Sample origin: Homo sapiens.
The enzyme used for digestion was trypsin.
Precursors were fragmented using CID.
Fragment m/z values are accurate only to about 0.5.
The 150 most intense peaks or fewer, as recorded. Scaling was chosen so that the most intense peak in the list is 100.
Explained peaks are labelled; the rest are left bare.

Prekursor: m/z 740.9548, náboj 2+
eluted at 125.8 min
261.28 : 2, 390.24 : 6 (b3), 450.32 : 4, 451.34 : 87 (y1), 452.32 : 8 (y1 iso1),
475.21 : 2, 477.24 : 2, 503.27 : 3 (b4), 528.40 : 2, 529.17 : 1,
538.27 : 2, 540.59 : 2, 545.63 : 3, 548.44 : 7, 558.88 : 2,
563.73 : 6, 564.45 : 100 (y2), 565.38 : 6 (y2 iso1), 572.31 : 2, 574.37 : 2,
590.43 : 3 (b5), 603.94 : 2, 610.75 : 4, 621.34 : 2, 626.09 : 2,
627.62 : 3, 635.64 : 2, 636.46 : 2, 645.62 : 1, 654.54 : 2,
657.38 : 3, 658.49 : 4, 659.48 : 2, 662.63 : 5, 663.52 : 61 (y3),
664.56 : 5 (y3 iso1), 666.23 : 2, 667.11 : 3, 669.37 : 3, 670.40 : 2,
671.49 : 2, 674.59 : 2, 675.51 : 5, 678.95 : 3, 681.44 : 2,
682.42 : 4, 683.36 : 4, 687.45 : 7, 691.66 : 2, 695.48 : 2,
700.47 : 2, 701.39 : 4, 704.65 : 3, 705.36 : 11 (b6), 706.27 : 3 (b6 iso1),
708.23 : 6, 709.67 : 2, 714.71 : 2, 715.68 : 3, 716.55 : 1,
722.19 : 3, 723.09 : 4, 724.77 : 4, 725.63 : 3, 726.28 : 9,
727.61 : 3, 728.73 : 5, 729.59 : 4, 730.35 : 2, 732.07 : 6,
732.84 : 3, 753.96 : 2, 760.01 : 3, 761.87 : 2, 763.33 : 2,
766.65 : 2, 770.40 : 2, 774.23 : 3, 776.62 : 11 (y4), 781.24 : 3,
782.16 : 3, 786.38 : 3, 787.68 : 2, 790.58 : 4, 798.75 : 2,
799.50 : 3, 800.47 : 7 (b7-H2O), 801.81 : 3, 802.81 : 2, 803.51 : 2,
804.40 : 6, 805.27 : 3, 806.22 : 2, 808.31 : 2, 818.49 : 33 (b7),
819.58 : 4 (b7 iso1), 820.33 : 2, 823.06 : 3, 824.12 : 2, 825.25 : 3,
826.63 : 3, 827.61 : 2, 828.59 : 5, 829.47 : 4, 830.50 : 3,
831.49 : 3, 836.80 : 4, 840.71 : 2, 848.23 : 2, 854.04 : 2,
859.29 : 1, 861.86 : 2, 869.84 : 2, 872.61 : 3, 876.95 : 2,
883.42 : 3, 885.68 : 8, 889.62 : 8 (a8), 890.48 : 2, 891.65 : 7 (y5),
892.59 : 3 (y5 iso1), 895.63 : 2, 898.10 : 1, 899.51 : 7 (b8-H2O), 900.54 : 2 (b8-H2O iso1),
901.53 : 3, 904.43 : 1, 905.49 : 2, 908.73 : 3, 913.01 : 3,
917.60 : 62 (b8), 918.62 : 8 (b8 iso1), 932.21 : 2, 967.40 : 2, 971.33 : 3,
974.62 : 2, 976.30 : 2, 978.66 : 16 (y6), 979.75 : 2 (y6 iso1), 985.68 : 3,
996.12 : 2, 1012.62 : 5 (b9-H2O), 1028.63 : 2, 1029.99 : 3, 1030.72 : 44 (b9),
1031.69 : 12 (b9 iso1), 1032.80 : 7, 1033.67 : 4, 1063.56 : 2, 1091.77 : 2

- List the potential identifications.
  #1 LFEISDIVIK(+304.21), probability 0.99

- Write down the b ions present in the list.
  b3, b4, b5, b6, b7, b8 and b9.

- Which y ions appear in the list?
  y1, y2, y3, y4, y5 and y6.

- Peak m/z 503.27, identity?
  The m/z 503.27 peak is b4, meaning the first 4 residues (LFEI), charge 1+.

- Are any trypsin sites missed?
  There are none.